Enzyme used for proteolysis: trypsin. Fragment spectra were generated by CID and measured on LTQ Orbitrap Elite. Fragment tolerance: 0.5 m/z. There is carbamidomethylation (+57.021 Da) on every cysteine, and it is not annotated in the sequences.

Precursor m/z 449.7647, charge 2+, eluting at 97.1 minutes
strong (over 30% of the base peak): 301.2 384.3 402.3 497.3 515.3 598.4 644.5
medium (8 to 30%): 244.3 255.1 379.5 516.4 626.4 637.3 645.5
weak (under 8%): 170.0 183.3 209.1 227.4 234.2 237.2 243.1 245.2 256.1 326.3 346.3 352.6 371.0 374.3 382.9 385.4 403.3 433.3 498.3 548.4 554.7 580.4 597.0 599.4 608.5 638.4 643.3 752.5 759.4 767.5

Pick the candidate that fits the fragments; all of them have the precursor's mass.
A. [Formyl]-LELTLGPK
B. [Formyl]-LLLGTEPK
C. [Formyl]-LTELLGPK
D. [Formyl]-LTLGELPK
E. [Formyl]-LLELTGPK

[Formyl]-LLELTGPK, labeled E.

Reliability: fairly high, 90%
Peaks accounted for:
244.3 y2
301.2 y3
402.3 y4
515.3 y5
644.5 y6
379.5 y7^2+
255.1 b2
384.3 b3
497.3 b4
598.4 b5
752.5 b7
626.4 y6-H2O
237.2 b2-H2O
637.3 b6-H2O
385.4 b3 13C
403.3 y4 13C
516.4 y5 13C
599.4 b5 13C
638.4 b6-H2O 13C
645.5 y6 13C